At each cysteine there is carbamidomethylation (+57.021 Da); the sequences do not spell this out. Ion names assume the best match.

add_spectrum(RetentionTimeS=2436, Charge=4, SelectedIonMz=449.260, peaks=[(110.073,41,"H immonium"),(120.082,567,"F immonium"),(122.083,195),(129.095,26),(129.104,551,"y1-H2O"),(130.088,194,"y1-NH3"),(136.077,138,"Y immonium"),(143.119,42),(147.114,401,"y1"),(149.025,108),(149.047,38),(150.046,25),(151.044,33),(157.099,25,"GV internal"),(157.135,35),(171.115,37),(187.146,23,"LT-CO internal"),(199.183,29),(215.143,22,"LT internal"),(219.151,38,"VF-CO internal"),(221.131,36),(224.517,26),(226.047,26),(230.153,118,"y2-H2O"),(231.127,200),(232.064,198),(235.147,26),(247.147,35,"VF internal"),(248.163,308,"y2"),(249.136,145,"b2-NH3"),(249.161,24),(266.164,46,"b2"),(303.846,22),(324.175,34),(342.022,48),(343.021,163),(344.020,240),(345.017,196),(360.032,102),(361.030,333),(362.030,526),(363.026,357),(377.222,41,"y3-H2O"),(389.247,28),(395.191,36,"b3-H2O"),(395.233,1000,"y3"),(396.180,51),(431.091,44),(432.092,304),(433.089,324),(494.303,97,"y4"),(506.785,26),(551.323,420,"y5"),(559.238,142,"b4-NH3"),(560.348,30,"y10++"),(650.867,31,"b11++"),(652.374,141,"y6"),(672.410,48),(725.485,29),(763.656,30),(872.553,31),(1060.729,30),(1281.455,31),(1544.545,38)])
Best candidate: KHM[Oxidation]YVVRVLTGVFTK
Estimated probability: 0.99
Alternative assignments: -
Modifications: oxidation on M3 | Molecular formula: C83H136N22O20S | Matched intensity: 53% | Protein match: Protein mono-ADP-ribosyltransferase PARP15 (PARP15, Q460N3) | Protein's organism: Homo sapiens | Precursor neutral mass: 1793.011 Da | Residues whose order the peaks leave open: K1-H2, M3-V5, V6-L9

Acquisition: Taxon: Homo sapiens. Protease: trypsin. Spectra were acquired by HCD fragmentation.